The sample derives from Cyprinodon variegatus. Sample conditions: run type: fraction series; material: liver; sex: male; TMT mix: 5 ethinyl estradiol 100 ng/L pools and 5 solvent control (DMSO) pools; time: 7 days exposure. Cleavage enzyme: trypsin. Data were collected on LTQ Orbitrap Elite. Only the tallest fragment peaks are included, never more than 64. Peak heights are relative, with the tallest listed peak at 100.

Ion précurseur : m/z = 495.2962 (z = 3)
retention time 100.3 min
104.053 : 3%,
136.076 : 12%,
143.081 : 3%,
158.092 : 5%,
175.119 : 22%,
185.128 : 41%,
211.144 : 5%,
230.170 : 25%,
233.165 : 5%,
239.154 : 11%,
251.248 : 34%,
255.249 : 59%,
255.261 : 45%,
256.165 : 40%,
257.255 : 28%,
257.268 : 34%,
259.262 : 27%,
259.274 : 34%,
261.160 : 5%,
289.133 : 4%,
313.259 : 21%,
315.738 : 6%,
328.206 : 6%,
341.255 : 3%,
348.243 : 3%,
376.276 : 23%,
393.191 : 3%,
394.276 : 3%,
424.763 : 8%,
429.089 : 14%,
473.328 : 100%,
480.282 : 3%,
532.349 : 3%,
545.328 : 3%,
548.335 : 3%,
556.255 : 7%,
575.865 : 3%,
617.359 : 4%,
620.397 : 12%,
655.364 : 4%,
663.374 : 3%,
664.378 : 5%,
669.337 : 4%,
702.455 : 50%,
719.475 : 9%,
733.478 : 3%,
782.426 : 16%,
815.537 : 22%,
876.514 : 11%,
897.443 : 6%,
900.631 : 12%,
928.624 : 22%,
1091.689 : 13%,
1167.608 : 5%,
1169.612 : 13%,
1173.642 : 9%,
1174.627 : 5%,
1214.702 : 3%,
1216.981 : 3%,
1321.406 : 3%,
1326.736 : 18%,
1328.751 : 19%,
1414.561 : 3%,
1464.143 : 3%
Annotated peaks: y1 +R (175.119), y3 +SM (393.191), y4 +Y (556.255), y5 +L (669.337), y6 +L (782.426), y7 +D (897.443), b2 +[+229.1629]-K[+229.1629]D (702.455), b3 +L (815.537), b4 +L (928.624), b5 +Y (1091.689), y1-NH3 (158.092), y2-NH3 (289.133), a4 (900.631), M immonium (104.053), Y immonium (136.076), cleaved tag (230.170)
First choice: [+229.1629]-K[+229.1629]DLLYSMR
Reliability: near certain, 99%
Other possibilities: n/a
Modifications: a TMT 6/10/11-plex tag on the N-terminus and a TMT 6/10/11-plex tag on K1 | Chemical formula: C61[13C]8H116N14[15N]2O17S | Calculated monoisotopic mass: 1482.8634 Da | Bonds covered: 6 of 7 | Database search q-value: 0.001 | Measured neutral mass: 1482.867 Da | Stretches of unproven order: S6-M7